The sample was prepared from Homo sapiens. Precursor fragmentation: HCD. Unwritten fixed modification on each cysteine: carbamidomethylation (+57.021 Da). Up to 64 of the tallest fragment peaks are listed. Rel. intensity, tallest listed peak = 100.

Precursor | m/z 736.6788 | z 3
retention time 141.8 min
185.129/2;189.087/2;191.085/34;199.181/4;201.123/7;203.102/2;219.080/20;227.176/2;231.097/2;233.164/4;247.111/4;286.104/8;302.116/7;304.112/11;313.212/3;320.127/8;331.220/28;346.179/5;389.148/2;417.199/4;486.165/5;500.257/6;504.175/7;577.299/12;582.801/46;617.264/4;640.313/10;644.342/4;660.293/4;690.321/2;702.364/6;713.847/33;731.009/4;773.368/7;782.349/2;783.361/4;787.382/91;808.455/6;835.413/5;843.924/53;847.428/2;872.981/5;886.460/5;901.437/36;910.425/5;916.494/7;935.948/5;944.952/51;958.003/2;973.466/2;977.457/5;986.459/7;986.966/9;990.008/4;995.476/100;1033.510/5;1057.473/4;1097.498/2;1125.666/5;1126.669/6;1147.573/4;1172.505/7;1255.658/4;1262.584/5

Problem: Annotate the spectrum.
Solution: 189.087 int. TS | 191.085 a2 | 199.181 int. II-28 | 219.080 b2 | 227.176 int. II | 286.104 int. TSD-18 | 302.116 b3-18 | 304.112 int. TSD | 320.127 b3 | 331.220 y2 | 389.148 b4-18 | 417.199 int. TSDI | 500.257 y4-17 | 504.175 b5-18 | 582.801 y9^2 | 617.264 b6-18 | 640.313 y10^2 | 660.293 y5-17 | 713.847 y11^2 | 731.009 precursor-17^3 | 773.368 y6-17 | 787.382 y12^2 | 835.413 y13-17^2 | 843.924 y13^2 | 886.460 y7-17 | 901.437 y14^2 | 935.948 y15-18^2 | 944.952 y15^2 | 986.966 y16-17^2 | 995.476 y16^2 | 1147.573 y9-17 | 1262.584 y10-17

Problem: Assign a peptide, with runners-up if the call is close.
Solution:
1. SMTSDIFFDNFIICADRR | 99%

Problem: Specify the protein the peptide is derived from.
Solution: Calnexin (CANX, P27824), residues 428 to 445.